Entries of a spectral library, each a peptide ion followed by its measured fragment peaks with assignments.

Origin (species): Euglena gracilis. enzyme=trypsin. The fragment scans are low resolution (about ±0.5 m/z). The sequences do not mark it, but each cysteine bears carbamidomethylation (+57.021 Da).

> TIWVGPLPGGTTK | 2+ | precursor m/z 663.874
248.65	5	?
258.13	22	?
343.16	5	?
364.65	5	?
401.19	21	b3
413.19	6	?
420.15	5	?
429.22	5	?
459.24	4	?
459.24	6	?
464.44	7	?
476.20	5	?
500.26	13	b4
502.63	5	?
548.27	8	?
548.73	5	?
556.78	12	y11^2
557.29	26	b5
560.28	35	y6
560.29	6	?
561.29	9	?
570.99	6	?
585.26	5	?
605.23	5	?
605.34	5	?
605.54	5	?
607.87	6	?
612.07	5	?
619.22	5	?
623.52	7	?
625.53	6	?
628.06	6	?
638.91	5	?
642.31	6	?
646.17	7	?
654.24	5	?
685.48	6	?
691.58	5	?
756.20	6	?
757.83	5	?
770.41	17	y8
770.43	11	?
771.42	14	?
771.45	6	?
782.47	5	?
793.55	6	?
812.94	6	?
823.43	4	?
825.71	6	?
827.45	100	y9
827.48	5	?
828.45	43	?
829.45	5	?
829.47	7	?
842.20	5	?
847.97	5	?
874.41	4	?
897.97	5	?
926.53	28	y10
927.52	12	y10+i
947.99	4	?
1037.90	5	?
1112.60	19	y11
1113.61	4	y11+i
How sure: 99%